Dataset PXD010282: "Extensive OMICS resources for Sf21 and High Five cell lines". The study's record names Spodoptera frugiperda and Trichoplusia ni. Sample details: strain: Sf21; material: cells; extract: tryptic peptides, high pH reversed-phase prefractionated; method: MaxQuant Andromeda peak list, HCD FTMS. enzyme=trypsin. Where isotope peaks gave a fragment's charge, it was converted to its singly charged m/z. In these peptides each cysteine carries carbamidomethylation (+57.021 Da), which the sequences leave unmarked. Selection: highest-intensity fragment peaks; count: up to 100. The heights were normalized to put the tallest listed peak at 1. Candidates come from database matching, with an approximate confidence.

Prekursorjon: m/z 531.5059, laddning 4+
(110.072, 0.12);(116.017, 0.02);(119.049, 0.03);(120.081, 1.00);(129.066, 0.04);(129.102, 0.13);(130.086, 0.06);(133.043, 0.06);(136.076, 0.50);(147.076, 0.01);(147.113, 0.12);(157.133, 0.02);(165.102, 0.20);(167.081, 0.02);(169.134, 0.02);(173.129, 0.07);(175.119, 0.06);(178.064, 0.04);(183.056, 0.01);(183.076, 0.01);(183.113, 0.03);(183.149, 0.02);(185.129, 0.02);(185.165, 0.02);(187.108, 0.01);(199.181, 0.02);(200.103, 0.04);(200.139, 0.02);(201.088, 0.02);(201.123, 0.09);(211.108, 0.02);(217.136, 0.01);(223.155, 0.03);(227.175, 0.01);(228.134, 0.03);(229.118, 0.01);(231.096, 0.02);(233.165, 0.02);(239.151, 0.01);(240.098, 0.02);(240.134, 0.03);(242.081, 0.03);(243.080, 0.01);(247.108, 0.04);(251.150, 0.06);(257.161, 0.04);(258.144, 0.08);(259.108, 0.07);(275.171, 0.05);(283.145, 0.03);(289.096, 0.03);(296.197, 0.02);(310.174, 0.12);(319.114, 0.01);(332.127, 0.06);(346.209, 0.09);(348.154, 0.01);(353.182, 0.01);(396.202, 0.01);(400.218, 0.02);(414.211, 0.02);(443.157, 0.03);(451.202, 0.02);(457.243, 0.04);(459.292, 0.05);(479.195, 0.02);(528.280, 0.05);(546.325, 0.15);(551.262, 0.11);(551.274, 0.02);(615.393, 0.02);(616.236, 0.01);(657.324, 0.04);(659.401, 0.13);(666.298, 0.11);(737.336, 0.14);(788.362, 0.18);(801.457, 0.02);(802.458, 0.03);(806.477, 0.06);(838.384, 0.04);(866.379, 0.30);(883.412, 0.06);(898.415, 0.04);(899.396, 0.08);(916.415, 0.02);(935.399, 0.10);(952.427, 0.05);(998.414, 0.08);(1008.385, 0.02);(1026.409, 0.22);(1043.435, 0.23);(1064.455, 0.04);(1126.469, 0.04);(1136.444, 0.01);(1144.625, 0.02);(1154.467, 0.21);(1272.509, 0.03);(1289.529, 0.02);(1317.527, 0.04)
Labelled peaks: {"immonium F": 120.081, "immonium Y": 136.076, "b7": 866.379, "b8": 1026.409, "b9": 1154.467, "y5": 546.325, "b6": 737.336, "y1-H2O": 129.102, "immonium H": 110.072, "y1": 147.113, "b5": 666.298, "y3": 346.209, "internal LS": 201.123, "y2-NH3": 258.144, "a8": 998.414, "internal LS-CO": 173.129, "immonium C(cam)": 133.043, "b2": 251.150, "y1-NH3": 130.086, "y7": 806.477, "y2": 275.171, "y4": 459.292, "a7": 838.384, "y2-H2O": 257.161, "internal AQ": 200.103, "a9": 1126.469, "b10": 1317.527, "internal CQ": 289.096, "a2": 223.155, "internal LS-H2O": 183.113, "b15-NH3²⁺": 916.415, "b3": 414.211, "internal LA": 185.129, "a10": 1289.529, "internal SLAQ": 400.218, "internal AE": 201.088, "b4": 551.274, "internal LA-CO": 157.133, "b3-H2O": 396.202, "internal AE-H2O": 183.076}
Best hit: HLYHDAECQYFLSLAQK, 99%
Theoretical neutral mass: 2121.9942 Da | Share of listed intensity explained: 62% | Bond coverage: 14 of 16 | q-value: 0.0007 | Neutral mass: 2121.994 Da